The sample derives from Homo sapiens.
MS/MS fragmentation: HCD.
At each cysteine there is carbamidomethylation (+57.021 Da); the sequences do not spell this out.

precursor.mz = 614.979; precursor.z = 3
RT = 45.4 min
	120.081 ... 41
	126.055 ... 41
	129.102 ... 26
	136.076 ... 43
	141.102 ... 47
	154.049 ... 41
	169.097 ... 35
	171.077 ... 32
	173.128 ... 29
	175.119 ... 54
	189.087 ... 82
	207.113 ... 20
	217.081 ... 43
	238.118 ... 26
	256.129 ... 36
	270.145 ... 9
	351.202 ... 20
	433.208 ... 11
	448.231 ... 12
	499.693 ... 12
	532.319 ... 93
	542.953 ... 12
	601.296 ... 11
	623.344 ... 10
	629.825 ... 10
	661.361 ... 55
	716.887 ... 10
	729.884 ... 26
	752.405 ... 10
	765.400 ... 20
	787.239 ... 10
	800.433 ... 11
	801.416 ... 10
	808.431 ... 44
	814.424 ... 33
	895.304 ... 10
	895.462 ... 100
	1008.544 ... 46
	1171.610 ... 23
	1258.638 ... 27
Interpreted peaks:
- 175.119: y1 +R
- 532.319: y5
- 661.361: y6 +E
- 808.431: y7 +F
- 895.462: y8 +S
- 448.231: y8^2
- 1008.544: y9 +L
- 1171.610: y10 +Y
- 1258.638: y11 +S
- 629.825: y11^2
- 729.884: y13^2 +SL
- 765.400: y14^2 +A
- 542.953: y15^3 +P
- 217.081: b2 +SE
- 189.087: a2
- 141.102: int(PA-CO)
- 169.097: int(PA)
- 238.118: int(PAS-H2O)
- 256.129: int(PAS)
- 120.081: imm. F
- 136.076: imm. Y
Proposed sequence: SEPASLSYLSFEGATKR
Confidence: 99%
Modified residues: none; Formula: C81H127N21O28; Calculated mass: 1841.9159 Da; Intensity explained: 71%; Species: Homo sapiens; Neutral mass: 1841.915 Da